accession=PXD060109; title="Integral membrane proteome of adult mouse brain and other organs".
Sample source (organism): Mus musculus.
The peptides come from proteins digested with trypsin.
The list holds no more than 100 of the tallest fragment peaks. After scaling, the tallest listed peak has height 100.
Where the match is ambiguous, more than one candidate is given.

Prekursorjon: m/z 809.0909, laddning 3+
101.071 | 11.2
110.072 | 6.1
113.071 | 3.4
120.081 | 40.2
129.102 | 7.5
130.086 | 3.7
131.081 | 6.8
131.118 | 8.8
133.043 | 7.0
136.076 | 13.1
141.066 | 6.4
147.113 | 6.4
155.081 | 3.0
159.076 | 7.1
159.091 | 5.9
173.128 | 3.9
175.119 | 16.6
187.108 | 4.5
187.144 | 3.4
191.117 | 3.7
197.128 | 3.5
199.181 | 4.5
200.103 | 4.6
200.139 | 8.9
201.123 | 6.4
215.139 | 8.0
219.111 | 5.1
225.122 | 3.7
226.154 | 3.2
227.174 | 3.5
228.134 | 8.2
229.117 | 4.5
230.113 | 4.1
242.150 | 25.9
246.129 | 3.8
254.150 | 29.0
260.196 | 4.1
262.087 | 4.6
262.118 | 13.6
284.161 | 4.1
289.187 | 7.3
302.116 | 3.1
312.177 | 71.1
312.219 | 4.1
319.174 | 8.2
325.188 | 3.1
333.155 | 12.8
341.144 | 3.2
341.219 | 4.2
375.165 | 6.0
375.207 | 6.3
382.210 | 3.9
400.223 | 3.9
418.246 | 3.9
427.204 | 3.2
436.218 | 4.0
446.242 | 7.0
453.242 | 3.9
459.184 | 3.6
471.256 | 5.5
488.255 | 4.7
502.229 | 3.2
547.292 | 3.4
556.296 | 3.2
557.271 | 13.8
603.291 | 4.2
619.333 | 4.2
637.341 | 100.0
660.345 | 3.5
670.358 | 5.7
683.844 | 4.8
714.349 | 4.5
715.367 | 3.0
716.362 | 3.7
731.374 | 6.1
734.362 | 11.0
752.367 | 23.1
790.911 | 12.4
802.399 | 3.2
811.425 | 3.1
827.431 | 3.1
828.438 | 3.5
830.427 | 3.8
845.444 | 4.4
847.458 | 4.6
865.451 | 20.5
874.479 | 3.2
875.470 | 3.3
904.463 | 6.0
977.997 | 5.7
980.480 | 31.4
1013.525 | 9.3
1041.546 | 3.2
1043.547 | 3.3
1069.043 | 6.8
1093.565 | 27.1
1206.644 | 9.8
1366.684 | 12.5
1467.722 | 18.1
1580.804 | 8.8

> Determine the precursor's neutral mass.
2424.251 Da, which is the difference m/z − 1.00728 multiplied by 3.

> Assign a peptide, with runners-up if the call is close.
GTLQAFNILTC[Carbamidomethyl]LLDLDPLDHR, 0.99

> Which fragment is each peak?
101.071 [immonium Q] | 110.072 [immonium H] | 120.081 [immonium F] | 131.081 [a2] | 133.043 [immonium C(cam)] | 141.066 [b2-H2O] | 159.076 [b2] | 175.119 [y1] | 187.144 [int. TL-CO] | 191.117 [int. AF-CO] | 197.128 [int. TL-H2O] | 199.181 [int. IL-CO] | 200.103 [int. QA] | 200.139 [int. NI-CO] | 201.123 [int. LD-CO] | 215.139 [int. TL] | 219.111 [int. AF] | 227.174 [int. IL] | 228.134 [int. NI] | 229.117 [int. LD] | 242.150 [int. LQ] | 254.150 [b3-H2O] | 262.087 [int. TC[Carbamidomethyl]] | 262.118 [int. FN] | 312.177 [y2] | 319.174 [y5²⁺] | 333.155 [int. AFN] | 341.219 [int. NIL] | 382.210 [b4-H2O] | 400.223 [b4] | 427.204 [y3] | 446.242 [int. AFNI] | 453.242 [b5-H2O] | 471.256 [b5] | 488.255 [int. ILTC[Carbamidomethyl]] | 502.229 [int. C[Carbamidomethyl]LLD] | 619.333 [y5-H2O] | 637.341 [y5] | 683.844 [y11²⁺] | 714.349 [b7-H2O] | 734.362 [y12²⁺] | 752.367 [y6] | 790.911 [y13²⁺] | 827.431 [b8-H2O] | 845.444 [b8] | 847.458 [y14²⁺] | 865.451 [y7] | 904.463 [y15²⁺] | 977.997 [y16²⁺] | 980.480 [y8] | 1013.525 [y17²⁺] | 1069.043 [y18-NH3²⁺] | 1093.565 [y9] | 1206.644 [y10] | 1366.684 [y11] | 1467.722 [y12] | 1580.804 [y13]

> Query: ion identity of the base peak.
For m/z 637.341, the assignment is y5: the last 5 residues (PLDHR), charge 1+.

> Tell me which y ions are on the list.
y1, y2, y3, y5, y6, y7, y8, y9, y10, y11, y12, y13, y14, y15, y16 and y17.

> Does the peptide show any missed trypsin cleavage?
None present.

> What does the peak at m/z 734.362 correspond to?
That peak, m/z 734.362, is y12²⁺: the last 12 residues (TCLLDLDPLDHR), charge 2+.